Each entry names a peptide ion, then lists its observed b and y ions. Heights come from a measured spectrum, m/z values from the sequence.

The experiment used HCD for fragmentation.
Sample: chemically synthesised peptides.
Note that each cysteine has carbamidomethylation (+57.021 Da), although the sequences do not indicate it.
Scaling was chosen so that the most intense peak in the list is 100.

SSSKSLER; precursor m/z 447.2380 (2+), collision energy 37
175.071[12] <b2>
175.119[47] <y1>
304.162[8] <y2>
316.690[8] <y5^2>
360.206[9] <y6^2>
403.722[13] <y7^2>
417.246[17] <y3>
504.278[100] <y4>
632.373[24] <y5>
719.405[42] <y6>
806.437[6] <y7>

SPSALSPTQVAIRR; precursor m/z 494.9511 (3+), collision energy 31
175.119[6] <y1>
185.092[18] <b2>
272.124[4] <b3>
343.161[3] <b4>
456.245[1] <b5>
470.788[20] <y8^2>
514.304[37] <y9^2>
570.846[38] <y10^2>
606.365[36] <y11^2>
649.881[100] <y12^2>
654.867[5] <b13^2>
698.407[6] <y13^2>

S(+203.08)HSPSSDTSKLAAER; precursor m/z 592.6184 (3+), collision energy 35
175.119[26] <y1>
304.162[4] <y2>
350.151[3] <b5^2>
375.199[18] <y3>
438.251[9] <y8^2>
446.236[47] <y4>
539.280[13] <y10^2>
559.320[64] <y5>
582.796[22] <y11^2>
631.323[79] <y12^2>
674.839[78] <y13^2>
687.415[19] <y6>
743.368[5] <y14^2>
774.447[20] <y7>
875.495[31] <y8>
990.521[13] <y9>
1077.553[20] <y10>
1164.585[28] <y11>
1261.638[100] <y12>
1348.670[48] <y13>

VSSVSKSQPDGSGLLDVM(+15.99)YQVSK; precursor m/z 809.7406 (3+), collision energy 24
147.113[11] <y1>
187.108[28] <b2>
234.145[36] <y2>
274.140[6] <b3>
333.213[21] <y3>
373.208[9] <b4>
435.723[2] <y7^2>
460.240[2] <b5>
461.272[11] <y4>
493.237[4] <y8^2>
536.767[4] <b11^2>
549.779[26] <y9^2>
580.283[4] <b12^2>
588.335[4] <b6>
606.321[6] <y10^2>
608.794[17] <b13^2>
624.335[21] <y5>
665.336[26] <b14^2>
675.367[2] <b7>
678.347[2] <y12^2>
721.878[11] <b15^2>
771.371[32] <y6>
779.391[11] <b16^2>
803.426[34] <b8>
812.898[28] <y15^2>
828.926[4] <b17^2>
870.439[32] <y7>
984.491[4] <y18^2>
985.466[100] <y8>
1015.505[4] <b10>
1028.007[15] <y19^2>
1048.004[4] <b20^2>
1072.527[2] <b11>
1077.541[4] <y20^2>
1097.538[4] <b21^2>
1098.550[68] <y9>
1121.057[15] <y21^2>
1159.559[9] <b12>
1164.573[13] <y22^2>
1216.580[17] <b13>
1268.656[11] <y11>
1329.664[11] <b14>
1412.709[4] <y13>
1557.776[2] <b16>

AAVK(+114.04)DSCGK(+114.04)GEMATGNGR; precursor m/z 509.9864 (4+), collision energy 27
143.081[24] <b2>
175.119[2] <y1>
232.140[5] <y2>
242.150[6] <b3>
252.630[19] <y5^2>
288.148[2] <y6^2>
300.161[2] <b5^2>
346.183[13] <y3>
353.669[2] <y7^2>
403.205[75] <y4>
444.538[2] <b11^3>
452.203[2] <b8^2>
484.288[8] <b4>
488.219[4] <b12^3>
504.252[100] <y5>
567.770[4] <y10^2>
575.290[42] <y6>
596.280[9] <y11^2>
599.315[8] <b5>
632.288[20] <y16^3>
655.967[3] <y17^3>
666.304[14] <b11^2>
676.296[5] <y12^2>
706.330[12] <y7>
719.812[2] <y13^2>
731.824[12] <b12^2>
767.343[7] <b13^2>
777.325[4] <y14^2>
835.373[3] <y8>
846.377[2] <b7>
892.394[9] <y9>
898.394[3] <y15^2>

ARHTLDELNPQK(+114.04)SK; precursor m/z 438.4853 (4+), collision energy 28
147.113[4] <y1>
233.630[4] <b4^2>
234.145[13] <y2>
290.172[3] <b5^2>
347.685[36] <b6^2>
351.201[100] <y5^2>
365.204[6] <b3>
383.200[5] <b10^3>
412.206[98] <b7^2>
466.252[8] <b4>
468.749[41] <b8^2>
476.283[56] <y3>
525.770[42] <b9^2>
574.296[3] <b10^2>
579.336[10] <b5>
604.341[15] <y4>
638.326[2] <b11^2>
694.363[14] <b6>
701.394[31] <y5>
815.437[1] <y6>
823.406[39] <b7>
936.490[14] <b8>
1050.533[4] <b9>

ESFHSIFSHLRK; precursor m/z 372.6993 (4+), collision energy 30
147.113[29] <y1>
185.124[3] <y4^3>
277.182[55] <y4^2>
303.214[15] <y2>
320.698[55] <y5^2>
375.549[100] <y9^3>
394.232[94] <y6^2>
416.298[77] <y3>
424.572[32] <y10^3>
450.774[16] <y7^2>
453.582[26] <y11^3>
494.290[77] <y8^2>
553.357[44] <y4>
562.820[37] <y9^2>
588.241[3] <b5>
640.389[53] <y5>
787.457[48] <y6>
900.541[13] <y7>
987.573[8] <y8>

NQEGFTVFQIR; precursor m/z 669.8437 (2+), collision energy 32
175.119[14] <y1>
243.109[42] <b2>
288.203[7] <y2>
372.151[16] <b3>
416.262[12] <y3>
429.173[4] <b4>
563.330[43] <y4>
662.398[29] <y5>
763.446[61] <y6>
910.515[26] <y7>
967.536[100] <y8>
1096.579[93] <y9>

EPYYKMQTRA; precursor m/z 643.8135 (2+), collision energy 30
227.103[6] <b2>
246.156[5] <y2>
347.204[15] <y3>
367.703[18] <y6^2>
390.166[4] <b3>
449.234[23] <y7^2>
475.262[37] <y4>
530.766[30] <y8^2>
579.292[63] <y9^2>
599.290[46] <b9^2>
606.303[100] <y5>
734.398[77] <y6>
897.461[51] <y7>
1060.524[28] <y8>

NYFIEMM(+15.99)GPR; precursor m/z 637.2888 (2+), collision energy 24
278.114[50] <b2>
329.193[9] <y3>
425.182[57] <b3>
476.229[4] <y4>
498.736[12] <y8^2>
538.266[10] <b4>
580.267[4] <y9^2>
607.269[19] <y5>
667.309[3] <b5>
736.312[55] <y6>
849.396[67] <y7>
996.464[100] <y8>

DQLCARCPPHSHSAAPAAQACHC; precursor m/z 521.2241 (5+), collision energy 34
179.048[100] <y1>
238.573[3] <y3^2>
244.093[36] <b2>
274.091[7] <y4^2>
316.107[69] <y2>
338.121[3] <y5^2>
357.177[4] <b3>
373.639[2] <y6^2>
452.692[2] <b7^2>
457.684[7] <y8^2>
476.138[36] <y3>
487.215[7] <b12^3>
501.218[5] <b8^2>
516.226[38] <b13^3>
534.561[14] <y15^3>
539.905[35] <b14^3>
547.175[54] <y4>
563.584[41] <b15^3>
643.293[5] <b18^3>
661.790[2] <b11^2>
675.234[9] <y5>
730.320[9] <b12^2>
744.346[3] <b6>
746.271[10] <y6>
773.836[12] <b13^2>
809.354[21] <b14^2>
817.308[3] <y7>
844.873[72] <b15^2>
928.918[6] <b17^2>
964.436[2] <b18^2>